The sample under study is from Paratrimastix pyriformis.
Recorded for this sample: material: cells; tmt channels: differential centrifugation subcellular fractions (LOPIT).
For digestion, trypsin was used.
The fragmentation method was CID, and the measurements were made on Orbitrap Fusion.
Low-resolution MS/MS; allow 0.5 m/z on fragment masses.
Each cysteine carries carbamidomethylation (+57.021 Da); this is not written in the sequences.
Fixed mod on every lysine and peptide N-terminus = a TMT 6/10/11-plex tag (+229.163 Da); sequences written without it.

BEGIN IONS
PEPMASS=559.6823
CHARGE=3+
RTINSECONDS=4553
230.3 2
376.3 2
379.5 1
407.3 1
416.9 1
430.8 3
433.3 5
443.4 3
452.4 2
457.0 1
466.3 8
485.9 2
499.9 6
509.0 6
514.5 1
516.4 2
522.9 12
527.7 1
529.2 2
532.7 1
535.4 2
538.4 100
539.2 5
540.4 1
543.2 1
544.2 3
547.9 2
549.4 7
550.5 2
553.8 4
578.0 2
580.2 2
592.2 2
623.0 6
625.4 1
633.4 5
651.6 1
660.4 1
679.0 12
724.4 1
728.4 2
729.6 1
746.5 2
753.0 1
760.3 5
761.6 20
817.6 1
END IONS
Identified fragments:
433.3  y(2) +GK
633.4  y(4) +AE
746.5  y(5) +L
430.8  b(3) 2+ +KLC
466.3  b(4) 2+ +A
522.9  b(5) 2+ +L
623.0  b(7) 2+ +AE
549.4  b(6)-H2O 2+
553.8  precursor-H2O 3+
Candidate: KLCALAEGK (prob. 99%)
Modifications: only the fixed ones
Molecular formula: C66[13C]12H136N15[15N]3O19S
Error: -0.8 ppm
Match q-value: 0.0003
Observed mass: 1676.025 Da
Order not fixed by the main ion series: K1-C3, A6-E7, G8-K9